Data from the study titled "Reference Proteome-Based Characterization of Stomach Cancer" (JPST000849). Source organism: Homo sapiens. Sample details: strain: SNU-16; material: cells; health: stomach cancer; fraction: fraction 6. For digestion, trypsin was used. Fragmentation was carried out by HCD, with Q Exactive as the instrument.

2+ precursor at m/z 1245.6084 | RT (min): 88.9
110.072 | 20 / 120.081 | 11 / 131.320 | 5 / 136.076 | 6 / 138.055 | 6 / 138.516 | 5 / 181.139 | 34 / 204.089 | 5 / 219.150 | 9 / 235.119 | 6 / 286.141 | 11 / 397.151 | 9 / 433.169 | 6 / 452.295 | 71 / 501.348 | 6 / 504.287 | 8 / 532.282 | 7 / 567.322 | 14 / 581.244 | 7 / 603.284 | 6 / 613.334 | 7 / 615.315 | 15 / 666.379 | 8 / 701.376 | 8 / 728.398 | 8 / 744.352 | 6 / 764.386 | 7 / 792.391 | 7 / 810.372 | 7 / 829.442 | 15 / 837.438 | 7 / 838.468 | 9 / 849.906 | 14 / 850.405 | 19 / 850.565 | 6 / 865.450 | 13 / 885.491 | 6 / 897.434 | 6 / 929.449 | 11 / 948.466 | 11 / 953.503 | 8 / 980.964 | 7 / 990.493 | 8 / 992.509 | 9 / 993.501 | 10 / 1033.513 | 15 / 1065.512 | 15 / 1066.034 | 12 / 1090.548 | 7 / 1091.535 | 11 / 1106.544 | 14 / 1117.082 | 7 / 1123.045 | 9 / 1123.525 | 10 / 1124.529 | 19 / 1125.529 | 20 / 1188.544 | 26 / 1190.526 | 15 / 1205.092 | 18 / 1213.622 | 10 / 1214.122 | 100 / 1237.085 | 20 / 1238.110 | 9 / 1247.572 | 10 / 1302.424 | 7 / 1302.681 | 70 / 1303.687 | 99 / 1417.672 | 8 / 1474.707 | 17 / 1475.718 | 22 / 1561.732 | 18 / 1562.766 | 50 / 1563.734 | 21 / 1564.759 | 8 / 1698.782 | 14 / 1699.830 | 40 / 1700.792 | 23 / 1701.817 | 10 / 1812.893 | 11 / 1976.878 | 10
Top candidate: FVDGLM[Oxidation]IHSGDPVNYYVDTAVR[Label:13C(6)]
ID confidence: 99%
Alternatives: n/a
Elemental formula: C105[13C]6H166N28O35S | Intensity explained: 50% | Cleavages seen: 13 of 21 | From protein: Small ribosomal subunit protein uS3 (RPS3, P23396) | Residues: 152-173 | Neutral mass: 2489.202 Da
What each peak is:
110.072,immonium H
120.081,immonium F
136.076,immonium Y
181.139,y1
219.150,a2
433.169,int(DGLM[Oxidation])
452.295,y4
532.282,b5
567.322,y5
666.379,y6
728.398,b7-CH4SO
792.391,b7
829.442,y7
849.906,y15²⁺
850.405,y15²⁺ M+1
865.450,b8-CH4SO
897.434,y16-H2O²⁺
929.449,b8
992.509,y8
1106.544,y9
1124.529,b11-CH4SO
1125.529,b11-CH4SO M+1
1188.544,b11
1237.085,precursor-NH3²⁺
1302.681,y11
1303.687,y11 M+1
1417.672,y12
1474.707,y13
1475.718,y13 M+1
1561.732,y14
1698.782,y15